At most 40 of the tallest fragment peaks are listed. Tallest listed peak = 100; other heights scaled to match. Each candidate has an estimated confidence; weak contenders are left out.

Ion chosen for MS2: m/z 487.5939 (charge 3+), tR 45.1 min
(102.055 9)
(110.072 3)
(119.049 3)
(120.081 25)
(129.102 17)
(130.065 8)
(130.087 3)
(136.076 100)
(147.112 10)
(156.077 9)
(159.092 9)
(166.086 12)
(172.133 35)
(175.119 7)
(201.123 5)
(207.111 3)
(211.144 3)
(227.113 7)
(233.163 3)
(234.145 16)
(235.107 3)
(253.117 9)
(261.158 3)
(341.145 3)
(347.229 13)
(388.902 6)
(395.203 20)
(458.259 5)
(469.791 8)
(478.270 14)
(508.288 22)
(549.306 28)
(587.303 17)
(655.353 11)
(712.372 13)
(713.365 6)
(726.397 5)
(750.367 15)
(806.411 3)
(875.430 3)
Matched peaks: y1 175.119; y3 395.203; y4 508.288; y5 655.353; y6 726.397; b2^2+ 129.102; b6 806.411; internal-FL-28 233.163; internal-FL 261.158; imm E 102.055; imm F 120.081; imm Y 136.076; imm W 159.092
Peptide call: KKYWEAFLGYR
Conf.: very high
Modifications: none
Elemental formula: C72H101N17O16
Explained intensity: 47%
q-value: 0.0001
Observed mass: 1459.760 Da

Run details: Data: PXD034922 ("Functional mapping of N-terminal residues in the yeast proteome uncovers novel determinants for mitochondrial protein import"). Organism of origin: Saccharomyces cerevisiae. The sample: strain: BY4741; material: cells; genotype: ARD1-protein A tagged; treatment: bait Ard1p (NatA); extract: IgG affinity purification of translating ribosomes (sel-TRAP). The proteins were cleaved with trypsin. Measured on Q Exactive (HCD).